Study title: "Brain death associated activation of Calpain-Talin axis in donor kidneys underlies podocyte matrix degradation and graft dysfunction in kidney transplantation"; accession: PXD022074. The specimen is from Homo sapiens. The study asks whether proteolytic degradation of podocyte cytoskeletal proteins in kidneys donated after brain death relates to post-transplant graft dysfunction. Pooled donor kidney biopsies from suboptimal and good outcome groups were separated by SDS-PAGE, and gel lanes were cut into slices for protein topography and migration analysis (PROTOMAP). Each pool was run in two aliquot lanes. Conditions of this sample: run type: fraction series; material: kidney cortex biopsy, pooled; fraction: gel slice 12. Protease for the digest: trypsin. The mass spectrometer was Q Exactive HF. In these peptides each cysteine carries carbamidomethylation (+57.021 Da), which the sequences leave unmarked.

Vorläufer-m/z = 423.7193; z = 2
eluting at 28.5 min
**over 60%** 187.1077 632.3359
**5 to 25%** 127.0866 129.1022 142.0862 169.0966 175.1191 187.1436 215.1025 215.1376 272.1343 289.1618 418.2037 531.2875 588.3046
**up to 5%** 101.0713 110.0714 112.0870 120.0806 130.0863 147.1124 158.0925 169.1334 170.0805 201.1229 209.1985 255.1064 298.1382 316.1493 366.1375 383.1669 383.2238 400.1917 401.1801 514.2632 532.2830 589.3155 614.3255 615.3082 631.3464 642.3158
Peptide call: DVTLENR (firm, 99%)
Monoisotopic mass: 845.4243 Da
Precursor mass error: -0.3 ppm
Intensity explained: 83%
Backbone bonds with an ion: 5 of 6
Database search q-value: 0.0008
Taxon: Homo sapiens
Order not shown by the fragments: D1-V2
Fragment assignments:
175.1191 y1 +R
289.1618 y2 +N
418.2037 y3 +E
531.2875 y4 +L
632.3359 y5 +T
215.1025 b2 +DV
316.1493 b3 +T
158.0925 y1-NH3
272.1343 y2-NH3
400.1917 y3-H2O
401.1801 y3-NH3
514.2632 y4-NH3
614.3255 y5-H2O
615.3082 y5-NH3
298.1382 b3-H2O
187.1077 a2
187.1436 int. TL-CO
201.1229 int. VT
215.1376 int. TL
112.0870 immonium R-NH3